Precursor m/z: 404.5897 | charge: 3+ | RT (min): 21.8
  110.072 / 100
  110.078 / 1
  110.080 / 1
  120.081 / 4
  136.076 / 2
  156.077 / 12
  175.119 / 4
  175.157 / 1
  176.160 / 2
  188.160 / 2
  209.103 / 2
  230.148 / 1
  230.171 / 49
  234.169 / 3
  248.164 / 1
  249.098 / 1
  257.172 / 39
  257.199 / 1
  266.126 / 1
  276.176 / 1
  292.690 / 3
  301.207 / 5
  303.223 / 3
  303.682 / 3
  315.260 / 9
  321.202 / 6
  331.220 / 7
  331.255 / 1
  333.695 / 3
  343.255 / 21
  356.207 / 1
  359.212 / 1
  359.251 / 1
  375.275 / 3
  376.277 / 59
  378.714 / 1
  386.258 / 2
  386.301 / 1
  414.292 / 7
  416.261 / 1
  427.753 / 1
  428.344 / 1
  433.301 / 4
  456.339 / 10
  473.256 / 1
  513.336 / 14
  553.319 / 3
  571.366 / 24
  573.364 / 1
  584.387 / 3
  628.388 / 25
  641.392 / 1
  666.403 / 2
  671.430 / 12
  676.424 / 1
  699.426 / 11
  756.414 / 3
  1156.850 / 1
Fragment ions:
110.072	imm. H
209.103	int(AH)
230.171	cleaved tag
257.172	y2++
266.126	int(GAH)
292.690	y3++
315.260	a1
321.202	y4++
343.255	b1
359.251	y1-NH3
376.277	y1
378.714	y5++
428.344	a2
456.339	b2
513.336	y2
571.366	b3
628.388	b4
641.392	y4
671.430	a5
699.426	b5
Match: (+229.16)-LIDGAHK(+229.16) [99%]
Molecular formula: C49[13C]8H96N12[15N]2O14 | Theoretical neutral mass: 1210.7440 Da | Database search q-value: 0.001 | Observed mass: 1210.747 Da | Order not shown by the fragments: none

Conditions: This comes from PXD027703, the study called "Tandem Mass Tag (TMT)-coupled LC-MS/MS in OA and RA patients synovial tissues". The sample was sourced from Homo sapiens. Sample conditions: run type: fraction series; material: synovial tissue; mixed groups: rheumatoid arthritis pools and osteoarthritis pools; extract: high pH reversed-phase peptide fraction. The enzyme used for digestion was trypsin. The spectra come from Q Exactive, and fragmentation was by HCD.